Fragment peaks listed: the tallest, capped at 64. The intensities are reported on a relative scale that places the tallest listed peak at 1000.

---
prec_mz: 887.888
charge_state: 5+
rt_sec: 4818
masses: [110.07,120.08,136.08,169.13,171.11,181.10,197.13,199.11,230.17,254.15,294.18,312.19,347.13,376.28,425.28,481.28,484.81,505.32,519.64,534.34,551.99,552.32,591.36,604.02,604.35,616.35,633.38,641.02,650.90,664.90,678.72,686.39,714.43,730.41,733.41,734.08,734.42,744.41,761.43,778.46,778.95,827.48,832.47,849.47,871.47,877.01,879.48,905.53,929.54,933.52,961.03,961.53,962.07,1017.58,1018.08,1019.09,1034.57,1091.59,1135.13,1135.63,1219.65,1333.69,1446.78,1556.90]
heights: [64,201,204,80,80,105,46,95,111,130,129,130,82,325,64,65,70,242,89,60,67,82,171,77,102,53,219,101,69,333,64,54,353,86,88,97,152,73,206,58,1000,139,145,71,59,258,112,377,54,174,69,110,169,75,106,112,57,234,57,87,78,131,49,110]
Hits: {"(+229.16)-K(+229.16)LHMVNFVEPVGLNYSMFIPTLLNQGTTAQQEK(+229.16)": 0.99}
Theoretical neutral mass: 4434.4052 Da
Intensity explained: 87%
Bond coverage: 24 of 32
Protein: Peroxisomal acyl-coenzyme A oxidase 1 (Acox1, Q9R0H0)
Location: 90-122
Protein's organism: Mus musculus
Order taken from the database: K1-M4, S16-I19, P20-L22
Peak assignments:
mz,ion
778.95,b9²⁺
905.53,b12²⁺
714.43,b8²⁺
664.90,b7²⁺
376.28,y1
877.01,b11²⁺
505.32,y2
1091.59,y8
633.38,y3
761.43,y4
136.08,Y immonium
120.08,F immonium
933.52,y6
591.36,b6²⁺
962.07,b13²⁺
734.42,b15³⁺ iso1
832.47,y5
827.48,b10²⁺
1333.69,y10
254.15,int. PVG
312.19,int. IPT
294.18,int. IPT-H2O
1019.09,b14²⁺
879.48,y14²⁺
230.17,cleaved tag
1556.90,b9
181.10,int. PT-H2O
604.35,b12³⁺ iso1
734.08,b15³⁺
199.11,int. PT
519.64,b9³⁺
1135.63,b16-NH3²⁺
552.32,b10³⁺ iso1
171.11,int. GL
169.13,int. PV-CO
1219.65,y9
604.02,b12³⁺
744.41,y4-NH3
484.81,b4²⁺
551.99,b10³⁺
481.28,int. PVGLN
110.07,H immonium
425.28,int. IPTL
534.34,b5²⁺
1034.57,y7
1135.13,b16-H2O²⁺
616.35,y3-NH3
1446.78,y11
197.13,int. PV

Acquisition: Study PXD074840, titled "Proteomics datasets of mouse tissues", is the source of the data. The sample originates from Mus musculus. Sample conditions: strain: C57BL/6N; sex: male and female mixed in TMT set. Cleaved with trypsin. The peptide ions were fragmented by HCD; the mass spectrometer was Orbitrap Exploris 240.